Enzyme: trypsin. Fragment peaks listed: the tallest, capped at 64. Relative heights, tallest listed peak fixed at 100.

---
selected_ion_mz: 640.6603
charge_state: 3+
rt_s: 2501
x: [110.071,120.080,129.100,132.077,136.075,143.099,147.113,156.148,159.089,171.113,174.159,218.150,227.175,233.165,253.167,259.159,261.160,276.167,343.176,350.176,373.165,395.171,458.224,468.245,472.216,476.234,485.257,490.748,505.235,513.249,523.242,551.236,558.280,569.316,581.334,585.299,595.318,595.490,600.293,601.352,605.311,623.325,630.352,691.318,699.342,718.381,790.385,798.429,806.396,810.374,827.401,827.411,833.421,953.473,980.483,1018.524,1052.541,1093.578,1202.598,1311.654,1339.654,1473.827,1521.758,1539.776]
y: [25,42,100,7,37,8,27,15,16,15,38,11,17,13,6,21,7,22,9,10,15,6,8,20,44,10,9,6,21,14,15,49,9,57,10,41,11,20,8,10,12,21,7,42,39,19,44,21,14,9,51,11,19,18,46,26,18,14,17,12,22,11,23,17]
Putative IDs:
  RADEINQIFDHISYAK [99%]
Chemical formula: C85H130N24O27
Calculated monoisotopic mass: 1918.9537 Da
Backbone bonds with an ion: 13 of 15
Measured neutral mass: 1918.959 Da
Residues whose order the peaks leave open: R1-D3
Fragment matches: [(827.40, "b7"), (980.48, "y8"), (472.22, "b4"), (120.08, "immonium F"), (585.30, "b5"), (699.34, "b6"), (136.08, "immonium Y"), (147.11, "y1"), (110.07, "immonium H"), (1521.76, "b13-H2O"), (1339.65, "b11"), (468.25, "y4"), (833.42, "y7"), (718.38, "y6"), (1539.78, "b13"), (1202.60, "b10"), (1093.58, "y9"), (513.25, "IFDH internal"), (233.17, "IF-CO internal"), (1311.65, "a11"), (218.15, "y2"), (581.33, "y5"), (350.18, "b6++"), (343.18, "b3"), (810.37, "b7-NH3"), (261.16, "IF internal"), (490.75, "y8++")]